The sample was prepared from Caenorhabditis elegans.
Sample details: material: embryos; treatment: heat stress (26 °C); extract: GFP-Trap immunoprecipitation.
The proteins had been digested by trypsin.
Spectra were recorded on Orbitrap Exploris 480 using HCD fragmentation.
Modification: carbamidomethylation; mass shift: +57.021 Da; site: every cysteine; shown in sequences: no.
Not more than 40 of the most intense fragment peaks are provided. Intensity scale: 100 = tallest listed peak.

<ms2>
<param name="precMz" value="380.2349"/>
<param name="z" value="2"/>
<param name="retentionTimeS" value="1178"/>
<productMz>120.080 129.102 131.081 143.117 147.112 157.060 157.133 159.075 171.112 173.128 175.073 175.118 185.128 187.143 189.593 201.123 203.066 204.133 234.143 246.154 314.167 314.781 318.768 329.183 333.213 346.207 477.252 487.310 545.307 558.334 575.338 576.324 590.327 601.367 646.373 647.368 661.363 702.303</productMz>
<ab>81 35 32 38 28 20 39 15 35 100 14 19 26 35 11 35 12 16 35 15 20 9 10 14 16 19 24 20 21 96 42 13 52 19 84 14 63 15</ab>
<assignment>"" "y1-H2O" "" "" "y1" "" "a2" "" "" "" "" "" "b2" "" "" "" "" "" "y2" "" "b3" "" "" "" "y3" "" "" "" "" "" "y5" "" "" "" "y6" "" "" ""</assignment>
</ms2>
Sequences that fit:
1. IAELVSK [0.99]
PTMs: none; Monoisotopic mass: 758.4538 Da; Precursor mass error: +1.9 ppm; Intensity explained: 27%; Cleavages seen: 6 of 6; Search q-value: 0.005; Taxon: Caenorhabditis elegans; Residues the ladder does not order: none